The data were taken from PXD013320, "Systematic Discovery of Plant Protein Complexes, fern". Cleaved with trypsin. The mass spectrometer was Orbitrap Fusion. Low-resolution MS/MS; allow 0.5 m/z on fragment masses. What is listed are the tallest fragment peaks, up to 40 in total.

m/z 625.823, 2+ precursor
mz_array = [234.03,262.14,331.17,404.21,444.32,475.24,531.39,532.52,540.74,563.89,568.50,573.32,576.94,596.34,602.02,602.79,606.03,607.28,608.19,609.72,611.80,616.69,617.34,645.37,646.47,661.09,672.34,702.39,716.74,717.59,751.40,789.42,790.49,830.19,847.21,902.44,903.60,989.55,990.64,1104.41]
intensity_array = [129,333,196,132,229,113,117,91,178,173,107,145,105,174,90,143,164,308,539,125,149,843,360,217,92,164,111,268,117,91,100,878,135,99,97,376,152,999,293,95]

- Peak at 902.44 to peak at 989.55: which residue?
  The distance between the peaks is 87.11, which fits the residue mass of serine (S), 87.03.

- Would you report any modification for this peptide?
  No reportable modification.

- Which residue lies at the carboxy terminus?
  K, that is, lysine.

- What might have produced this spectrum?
  NFSLSGGIADAAK (almost certain, 99%)

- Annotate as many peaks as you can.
  234.03 = a2, 262.14 = b2, 331.17 = b3-H2O, 404.21 = y4, 444.32 = b4-H2O, 475.24 = y5, 531.39 = b5-H2O, 616.69 = parent-H2O++, 645.37 = y7, 646.47 = y7 iso1, 702.39 = y8, 789.42 = y9, 790.49 = y9 iso1, 902.44 = y10, 903.60 = y10 iso1, 989.55 = y11, 990.64 = y11 iso1, 1104.41 = b12

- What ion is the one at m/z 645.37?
  For m/z 645.37, the assignment is y7: the last 7 residues (GIADAAK), charge 1+.

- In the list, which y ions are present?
  y4, y5, y7, y8, y9, y10 and y11.

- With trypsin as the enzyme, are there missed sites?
  No site was missed.

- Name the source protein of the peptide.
  PPIase cyclophilin-type domain-containing protein (KP509_18G069500, A0A8T2SS74), residues 177 to 189; the same sequence is also encoded elsewhere (other genes: 3).